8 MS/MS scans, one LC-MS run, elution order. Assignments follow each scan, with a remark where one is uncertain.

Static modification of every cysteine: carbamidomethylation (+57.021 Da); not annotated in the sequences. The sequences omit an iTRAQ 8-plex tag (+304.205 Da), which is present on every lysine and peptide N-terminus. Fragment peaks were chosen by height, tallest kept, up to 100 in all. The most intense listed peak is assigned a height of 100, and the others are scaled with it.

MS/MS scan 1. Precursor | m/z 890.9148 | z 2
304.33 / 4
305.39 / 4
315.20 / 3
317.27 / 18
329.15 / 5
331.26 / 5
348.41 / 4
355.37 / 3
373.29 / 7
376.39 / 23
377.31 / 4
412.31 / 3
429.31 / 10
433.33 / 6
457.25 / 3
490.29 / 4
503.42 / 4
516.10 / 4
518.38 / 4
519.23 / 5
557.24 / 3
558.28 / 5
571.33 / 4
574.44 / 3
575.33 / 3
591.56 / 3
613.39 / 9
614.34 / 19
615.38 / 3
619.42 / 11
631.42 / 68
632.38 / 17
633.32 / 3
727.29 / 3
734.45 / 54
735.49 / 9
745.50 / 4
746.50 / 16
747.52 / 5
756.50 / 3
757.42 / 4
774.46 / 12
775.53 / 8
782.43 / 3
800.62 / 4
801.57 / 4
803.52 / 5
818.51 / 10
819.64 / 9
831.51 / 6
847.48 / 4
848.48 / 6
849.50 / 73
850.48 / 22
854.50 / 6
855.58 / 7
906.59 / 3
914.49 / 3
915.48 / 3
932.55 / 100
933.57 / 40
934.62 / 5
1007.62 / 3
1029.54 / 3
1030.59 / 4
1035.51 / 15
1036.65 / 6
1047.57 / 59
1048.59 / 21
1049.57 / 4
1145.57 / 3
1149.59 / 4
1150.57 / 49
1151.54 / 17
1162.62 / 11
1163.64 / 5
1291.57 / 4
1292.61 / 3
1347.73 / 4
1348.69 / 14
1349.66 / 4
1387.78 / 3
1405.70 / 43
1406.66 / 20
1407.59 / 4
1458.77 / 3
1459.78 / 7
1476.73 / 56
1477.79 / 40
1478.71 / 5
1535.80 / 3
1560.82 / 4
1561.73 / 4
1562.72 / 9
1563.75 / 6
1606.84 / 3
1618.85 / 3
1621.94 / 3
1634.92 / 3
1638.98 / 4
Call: AGGEDDGEDQSVAAR
Match confidence: secure
Also possible: -
Modifications: only the fixed ones; Mass error: -1.5 ppm; Observed mass: 1779.815 Da
Marked peaks:
mz,ion
317.27,y3
348.41,a1
376.39,b1
377.31,b1+i
429.31,y8-H2O²⁺
433.33,b2
490.29,b3
503.42,y5
613.39,y6-H2O
614.34,y6-NH3
615.38,y6-NH3+i
619.42,b4
631.42,y6
632.38,y6+i
734.45,b5
735.49,b5+i
746.50,y7
747.52,y7+i
831.51,b6-H2O
849.50,b6
850.48,b6+i
906.59,b7
914.49,y9-H2O
932.55,y9
933.57,y9+i
1029.54,y10-H2O
1030.59,y10-NH3
1035.51,b8
1036.65,b8+i
1047.57,y10
1048.59,y10+i
1145.57,y11-NH3
1150.57,b9
1151.54,b9+i
1162.62,y11
1163.64,y11+i
1291.57,y12
1292.61,y12+i
1347.73,b11-H2O
1348.69,y13
1349.66,y13+i
1405.70,y14
1406.66,y14+i
1535.80,b13
1606.84,b14

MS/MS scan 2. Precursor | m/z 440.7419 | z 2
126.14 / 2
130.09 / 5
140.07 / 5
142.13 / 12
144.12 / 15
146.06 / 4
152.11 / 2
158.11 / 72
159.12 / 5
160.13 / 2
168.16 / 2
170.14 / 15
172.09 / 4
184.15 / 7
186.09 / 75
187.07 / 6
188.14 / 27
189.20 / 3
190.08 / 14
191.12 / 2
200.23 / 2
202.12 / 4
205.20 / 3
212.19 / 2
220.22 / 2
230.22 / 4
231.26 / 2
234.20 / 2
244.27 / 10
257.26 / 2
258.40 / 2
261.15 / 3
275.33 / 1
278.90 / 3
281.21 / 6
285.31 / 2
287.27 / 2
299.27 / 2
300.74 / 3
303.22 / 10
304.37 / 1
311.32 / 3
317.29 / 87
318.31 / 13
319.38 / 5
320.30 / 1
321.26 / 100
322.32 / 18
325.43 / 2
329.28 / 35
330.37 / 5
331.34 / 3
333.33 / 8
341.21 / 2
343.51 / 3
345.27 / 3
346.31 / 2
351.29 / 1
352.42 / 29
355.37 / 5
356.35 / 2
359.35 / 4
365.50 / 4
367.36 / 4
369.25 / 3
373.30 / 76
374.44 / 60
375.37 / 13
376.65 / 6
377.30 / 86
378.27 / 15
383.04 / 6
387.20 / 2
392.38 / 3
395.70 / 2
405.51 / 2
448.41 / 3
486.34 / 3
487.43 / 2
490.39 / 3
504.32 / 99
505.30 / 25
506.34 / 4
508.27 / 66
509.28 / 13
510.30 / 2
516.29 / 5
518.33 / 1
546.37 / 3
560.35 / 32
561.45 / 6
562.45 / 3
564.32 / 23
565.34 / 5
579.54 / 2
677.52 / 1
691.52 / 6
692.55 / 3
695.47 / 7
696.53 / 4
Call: none found
Observed mass: 879.469 Da

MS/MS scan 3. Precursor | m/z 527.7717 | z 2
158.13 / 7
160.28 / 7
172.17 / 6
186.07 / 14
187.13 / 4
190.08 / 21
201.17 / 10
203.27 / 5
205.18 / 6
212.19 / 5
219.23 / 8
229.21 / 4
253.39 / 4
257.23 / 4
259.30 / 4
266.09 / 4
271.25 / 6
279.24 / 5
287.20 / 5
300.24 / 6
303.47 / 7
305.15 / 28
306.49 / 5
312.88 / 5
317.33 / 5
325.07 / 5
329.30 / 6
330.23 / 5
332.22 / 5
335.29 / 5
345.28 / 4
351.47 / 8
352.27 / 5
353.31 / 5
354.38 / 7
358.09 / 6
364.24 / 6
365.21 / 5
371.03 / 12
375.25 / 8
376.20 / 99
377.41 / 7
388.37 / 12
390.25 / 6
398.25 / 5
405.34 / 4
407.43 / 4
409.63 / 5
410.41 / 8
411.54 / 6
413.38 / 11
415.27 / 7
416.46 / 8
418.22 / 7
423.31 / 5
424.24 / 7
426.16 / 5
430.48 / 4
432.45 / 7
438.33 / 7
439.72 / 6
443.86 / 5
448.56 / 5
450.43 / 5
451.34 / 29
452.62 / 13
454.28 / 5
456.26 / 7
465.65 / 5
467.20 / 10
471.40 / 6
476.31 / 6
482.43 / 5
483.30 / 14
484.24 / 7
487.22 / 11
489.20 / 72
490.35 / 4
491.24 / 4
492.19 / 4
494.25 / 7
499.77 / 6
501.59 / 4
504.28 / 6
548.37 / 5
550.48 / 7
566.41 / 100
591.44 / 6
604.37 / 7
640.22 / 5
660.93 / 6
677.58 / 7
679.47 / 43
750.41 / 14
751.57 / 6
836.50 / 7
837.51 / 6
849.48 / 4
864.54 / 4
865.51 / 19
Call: unknown
Observed mass: 1053.529 Da

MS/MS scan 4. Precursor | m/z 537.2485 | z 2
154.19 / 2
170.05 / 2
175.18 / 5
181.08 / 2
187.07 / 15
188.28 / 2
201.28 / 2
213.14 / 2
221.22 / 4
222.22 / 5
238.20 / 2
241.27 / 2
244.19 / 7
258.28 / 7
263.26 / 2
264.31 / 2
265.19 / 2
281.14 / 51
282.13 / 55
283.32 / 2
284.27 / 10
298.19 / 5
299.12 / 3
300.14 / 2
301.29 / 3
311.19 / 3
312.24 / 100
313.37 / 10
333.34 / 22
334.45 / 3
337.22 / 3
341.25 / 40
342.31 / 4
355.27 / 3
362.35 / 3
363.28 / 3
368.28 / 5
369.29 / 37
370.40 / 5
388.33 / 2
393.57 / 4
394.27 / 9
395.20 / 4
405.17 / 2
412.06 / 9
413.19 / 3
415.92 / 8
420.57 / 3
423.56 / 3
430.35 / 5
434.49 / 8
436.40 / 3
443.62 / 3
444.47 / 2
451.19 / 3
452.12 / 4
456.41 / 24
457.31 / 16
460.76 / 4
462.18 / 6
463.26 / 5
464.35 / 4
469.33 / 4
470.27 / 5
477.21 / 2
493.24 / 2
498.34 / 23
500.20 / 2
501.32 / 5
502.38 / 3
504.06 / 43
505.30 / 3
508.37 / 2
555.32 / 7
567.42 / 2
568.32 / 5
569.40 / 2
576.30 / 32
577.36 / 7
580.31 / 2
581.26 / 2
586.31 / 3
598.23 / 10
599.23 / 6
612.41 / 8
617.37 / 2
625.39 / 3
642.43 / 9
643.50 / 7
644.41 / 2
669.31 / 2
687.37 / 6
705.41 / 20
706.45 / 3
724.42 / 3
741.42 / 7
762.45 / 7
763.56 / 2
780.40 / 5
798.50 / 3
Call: unknown
Observed mass: 1072.482 Da

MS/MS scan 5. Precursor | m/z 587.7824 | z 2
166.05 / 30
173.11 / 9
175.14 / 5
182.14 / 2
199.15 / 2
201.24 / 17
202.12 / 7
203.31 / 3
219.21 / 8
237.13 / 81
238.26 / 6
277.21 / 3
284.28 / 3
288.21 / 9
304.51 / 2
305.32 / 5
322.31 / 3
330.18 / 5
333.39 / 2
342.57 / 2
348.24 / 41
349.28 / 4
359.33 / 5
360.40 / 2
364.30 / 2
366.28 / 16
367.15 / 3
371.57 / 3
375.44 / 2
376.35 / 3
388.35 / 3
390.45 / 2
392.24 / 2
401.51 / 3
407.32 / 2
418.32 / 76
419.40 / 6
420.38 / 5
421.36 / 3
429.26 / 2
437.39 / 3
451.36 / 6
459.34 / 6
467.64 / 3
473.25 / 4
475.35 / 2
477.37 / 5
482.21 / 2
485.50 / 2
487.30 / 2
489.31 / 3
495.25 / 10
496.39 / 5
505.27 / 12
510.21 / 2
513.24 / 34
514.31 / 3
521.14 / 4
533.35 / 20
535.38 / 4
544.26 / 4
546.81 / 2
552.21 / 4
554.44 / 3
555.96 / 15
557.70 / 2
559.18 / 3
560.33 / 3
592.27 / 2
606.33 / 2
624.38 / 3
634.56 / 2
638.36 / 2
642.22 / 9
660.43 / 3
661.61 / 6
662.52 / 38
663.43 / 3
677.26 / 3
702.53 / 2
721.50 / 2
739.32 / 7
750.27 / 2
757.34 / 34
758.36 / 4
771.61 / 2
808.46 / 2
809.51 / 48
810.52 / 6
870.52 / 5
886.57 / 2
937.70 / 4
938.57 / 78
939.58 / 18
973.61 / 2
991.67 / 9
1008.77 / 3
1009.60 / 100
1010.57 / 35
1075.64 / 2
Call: IDEFEAM[+15.9949]
Match confidence: probable
Also possible: -
Modifications: oxidation on M7; Mass error: -2.4 ppm; Observed mass: 1173.550 Da
Marked peaks:
mz,ion
166.05,y1
219.21,y2-H2O
237.13,y2
366.28,y3
367.15,y3+i
418.32,b1
419.40,b1+i
495.25,y4-H2O
505.27,a2
513.24,y4
514.31,y4+i
533.35,b2
624.38,y5-H2O
642.22,y5
662.52,b3
663.43,b3+i
739.32,y6-H2O
757.34,y6
758.36,y6+i
809.51,b4
810.52,b4+i
938.57,b5
939.58,b5+i
991.67,b6-H2O
1009.60,b6
1010.57,b6+i

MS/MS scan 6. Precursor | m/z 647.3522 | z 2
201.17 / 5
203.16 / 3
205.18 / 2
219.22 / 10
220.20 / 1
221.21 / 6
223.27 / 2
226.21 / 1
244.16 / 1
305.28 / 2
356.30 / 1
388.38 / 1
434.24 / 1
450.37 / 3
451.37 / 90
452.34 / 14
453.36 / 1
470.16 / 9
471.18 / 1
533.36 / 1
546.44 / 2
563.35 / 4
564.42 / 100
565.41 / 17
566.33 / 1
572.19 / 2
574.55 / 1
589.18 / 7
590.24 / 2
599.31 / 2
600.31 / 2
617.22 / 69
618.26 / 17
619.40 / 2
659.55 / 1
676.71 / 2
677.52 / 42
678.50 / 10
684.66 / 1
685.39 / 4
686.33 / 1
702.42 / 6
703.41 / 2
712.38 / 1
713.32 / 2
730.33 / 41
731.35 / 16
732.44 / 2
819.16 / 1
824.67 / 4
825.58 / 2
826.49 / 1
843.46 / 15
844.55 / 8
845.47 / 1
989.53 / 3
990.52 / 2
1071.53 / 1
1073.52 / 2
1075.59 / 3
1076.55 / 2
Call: unidentified
Observed mass: 1292.690 Da

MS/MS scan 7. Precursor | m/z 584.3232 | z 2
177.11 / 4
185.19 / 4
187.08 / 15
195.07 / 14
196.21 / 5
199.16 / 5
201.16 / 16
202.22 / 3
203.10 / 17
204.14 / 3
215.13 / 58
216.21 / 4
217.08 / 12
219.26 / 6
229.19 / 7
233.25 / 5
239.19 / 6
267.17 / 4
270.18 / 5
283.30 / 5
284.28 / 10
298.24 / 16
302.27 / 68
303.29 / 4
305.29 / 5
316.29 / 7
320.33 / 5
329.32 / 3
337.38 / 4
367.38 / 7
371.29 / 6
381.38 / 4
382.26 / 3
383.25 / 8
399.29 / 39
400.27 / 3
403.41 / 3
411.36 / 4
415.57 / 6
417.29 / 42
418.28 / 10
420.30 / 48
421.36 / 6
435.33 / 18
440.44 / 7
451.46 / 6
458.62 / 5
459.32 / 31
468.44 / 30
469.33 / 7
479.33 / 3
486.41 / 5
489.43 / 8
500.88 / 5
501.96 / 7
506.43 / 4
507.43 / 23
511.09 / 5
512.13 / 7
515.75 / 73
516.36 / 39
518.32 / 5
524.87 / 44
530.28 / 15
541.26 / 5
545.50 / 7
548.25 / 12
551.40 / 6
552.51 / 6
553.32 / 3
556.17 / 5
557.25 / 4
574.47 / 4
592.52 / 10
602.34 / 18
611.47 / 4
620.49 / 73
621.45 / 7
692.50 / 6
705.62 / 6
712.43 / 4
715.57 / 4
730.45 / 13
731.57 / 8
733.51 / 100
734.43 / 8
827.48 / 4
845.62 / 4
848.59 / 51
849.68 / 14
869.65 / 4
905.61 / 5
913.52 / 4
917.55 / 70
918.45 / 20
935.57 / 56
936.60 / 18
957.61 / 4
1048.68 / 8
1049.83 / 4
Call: DSLIDSLT
Match confidence: probable
Also possible: -
Modifications: only the fixed ones; Mass error: -1.6 ppm; Observed mass: 1166.632 Da
Marked peaks:
mz,ion
233.25,y2
302.27,y3-H2O
320.33,y3
420.30,b1
421.36,b1+i
435.33,y4
479.33,a2
489.43,b2-H2O
507.43,b2
592.52,a3
602.34,b3-H2O
620.49,b3
621.45,b3+i
715.57,b4-H2O
730.45,y7-H2O
733.51,b4
734.43,b4+i
848.59,b5
849.68,b5+i
917.55,b6-H2O
918.45,b6-H2O+i
935.57,b6
936.60,b6+i
1048.68,b7
1049.83,b7+i

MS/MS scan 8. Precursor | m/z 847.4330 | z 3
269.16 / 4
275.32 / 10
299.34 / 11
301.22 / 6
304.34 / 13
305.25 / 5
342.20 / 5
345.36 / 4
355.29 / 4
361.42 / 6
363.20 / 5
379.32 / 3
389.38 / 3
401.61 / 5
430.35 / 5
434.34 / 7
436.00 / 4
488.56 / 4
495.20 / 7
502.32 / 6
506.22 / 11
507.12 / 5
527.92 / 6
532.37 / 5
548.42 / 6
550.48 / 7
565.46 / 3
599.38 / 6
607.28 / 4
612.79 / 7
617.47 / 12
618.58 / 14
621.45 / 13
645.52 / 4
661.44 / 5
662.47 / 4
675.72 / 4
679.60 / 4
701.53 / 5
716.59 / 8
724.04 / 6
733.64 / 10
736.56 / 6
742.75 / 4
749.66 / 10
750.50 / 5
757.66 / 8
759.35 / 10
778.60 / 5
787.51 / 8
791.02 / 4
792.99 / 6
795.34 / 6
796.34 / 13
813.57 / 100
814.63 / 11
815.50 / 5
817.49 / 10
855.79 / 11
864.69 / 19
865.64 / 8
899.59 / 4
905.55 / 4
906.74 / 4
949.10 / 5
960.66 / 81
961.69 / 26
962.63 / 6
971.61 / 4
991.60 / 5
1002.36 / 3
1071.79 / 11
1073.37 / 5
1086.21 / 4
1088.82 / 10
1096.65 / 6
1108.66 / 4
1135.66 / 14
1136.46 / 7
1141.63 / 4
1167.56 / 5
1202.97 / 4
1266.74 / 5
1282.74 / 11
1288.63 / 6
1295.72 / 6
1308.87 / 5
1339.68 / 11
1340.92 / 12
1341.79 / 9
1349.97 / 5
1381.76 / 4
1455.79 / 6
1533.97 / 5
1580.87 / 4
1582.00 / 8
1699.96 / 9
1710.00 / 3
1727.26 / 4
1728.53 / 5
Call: EALTDADDFGLQFPVDLDVR
Match confidence: secure
Also possible: -
Modifications: only the fixed ones; Mass error: +0.9 ppm; Observed mass: 2539.277 Da
Marked peaks:
mz,ion
389.38,y3
434.34,b1
617.47,y5
618.58,b3
661.44,b10-H2O²⁺
701.53,b4-H2O
716.59,y6
791.02,b12²⁺
813.57,y7
814.63,y7+i
855.79,b13-H2O²⁺
864.69,b13²⁺
905.55,b6
960.66,y8
961.69,y8+i
1088.82,y9
1135.66,b8
1282.74,b9
1339.68,b10
1580.87,b12
1699.96,a13
1710.00,b13-H2O

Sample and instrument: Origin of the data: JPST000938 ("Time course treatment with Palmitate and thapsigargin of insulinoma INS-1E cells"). The sample is from Rattus rattus. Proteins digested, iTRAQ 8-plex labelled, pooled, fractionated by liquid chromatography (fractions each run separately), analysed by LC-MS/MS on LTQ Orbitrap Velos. For digestion, trypsin was used. Acquisition: CID on LTQ Orbitrap Velos. Fragment m/z values are accurate only to about 0.5.